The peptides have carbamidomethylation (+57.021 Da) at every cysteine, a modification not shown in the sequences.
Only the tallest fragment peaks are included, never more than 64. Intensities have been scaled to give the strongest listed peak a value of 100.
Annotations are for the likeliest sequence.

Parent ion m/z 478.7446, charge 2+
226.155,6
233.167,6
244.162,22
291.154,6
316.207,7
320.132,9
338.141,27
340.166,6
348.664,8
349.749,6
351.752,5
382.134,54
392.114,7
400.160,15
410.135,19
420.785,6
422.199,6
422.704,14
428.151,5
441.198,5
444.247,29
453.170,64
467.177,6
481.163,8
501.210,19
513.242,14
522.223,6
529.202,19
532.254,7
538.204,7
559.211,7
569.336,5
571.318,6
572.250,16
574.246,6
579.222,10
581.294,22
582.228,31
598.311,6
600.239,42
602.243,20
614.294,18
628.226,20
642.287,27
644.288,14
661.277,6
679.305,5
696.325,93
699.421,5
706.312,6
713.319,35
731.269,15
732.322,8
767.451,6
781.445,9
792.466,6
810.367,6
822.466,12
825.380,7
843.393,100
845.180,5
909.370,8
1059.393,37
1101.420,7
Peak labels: y(2) +PK at 244.162, y(4) +EA at 444.247, y(5) +H at 581.294, y(5)²⁺ at 291.154, y(6) +D at 696.325, y(6)²⁺ at 348.664, y(7) +F at 843.393, y(7)²⁺ at 422.199, b(4) at 513.242, b(5) +E at 642.287, b(6) +A at 713.319, b(7) +P at 810.367, y(2)-H2O at 226.155, y(6)-NH3 at 679.305, y(7)-H2O at 825.380, a(2) at 233.167, int(HEA-H2O) at 320.132, int(HEA) at 338.141, int(DHE) at 382.134, int(FDH) at 400.160, int(DHEA) at 453.170, int(FDHE) at 529.202
Proposed peptides:
  IFDHEAPK (99%)
Modified residues: none
Elemental formula: C44H65N11O13
Monoisotopic mass: 955.4763 Da
Error: -1.8 ppm
Intensity explained: 56%
Bonds covered: 7 of 7
Precursor neutral mass: 955.475 Da
Residues whose order the peaks leave open: none

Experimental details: Digest: trypsin. Recorded on timsTOF Pro.